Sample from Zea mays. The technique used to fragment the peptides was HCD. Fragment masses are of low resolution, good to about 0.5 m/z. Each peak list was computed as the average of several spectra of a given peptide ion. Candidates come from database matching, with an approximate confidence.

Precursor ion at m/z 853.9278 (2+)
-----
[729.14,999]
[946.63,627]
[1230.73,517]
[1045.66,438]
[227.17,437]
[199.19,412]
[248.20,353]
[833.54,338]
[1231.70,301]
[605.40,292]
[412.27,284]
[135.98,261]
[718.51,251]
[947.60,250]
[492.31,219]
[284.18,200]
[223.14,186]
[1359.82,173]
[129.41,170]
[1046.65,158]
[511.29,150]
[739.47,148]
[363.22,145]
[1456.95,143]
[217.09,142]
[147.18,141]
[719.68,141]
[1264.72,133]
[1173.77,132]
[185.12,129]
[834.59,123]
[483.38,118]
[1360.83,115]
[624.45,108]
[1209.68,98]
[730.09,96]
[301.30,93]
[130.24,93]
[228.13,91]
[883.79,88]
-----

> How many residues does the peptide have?
The peptide is 15 residues long.

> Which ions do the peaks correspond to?
y1 147.18 | a2 223.14 | y2 248.20 | y3 363.22 | y4 492.31 | y5 605.40 | y6 718.51 | y6 13C 719.68 | y13^2 729.14 | y7 833.54 | y7 13C 834.59 | y8 946.63 | y8 13C 947.60 | y9 1045.66 | y9 13C 1046.65 | y10 1173.77 | y11 1230.73 | y11 13C 1231.70 | y12 1359.82 | y12 13C 1360.83 | y13 1456.95

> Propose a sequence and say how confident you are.
YSPEGQVLDILEDTK (high)

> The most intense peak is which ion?
The peak at m/z 729.14 comes from y13^2, that is, the last 13 residues (PEGQVLDILEDTK), charge 2+.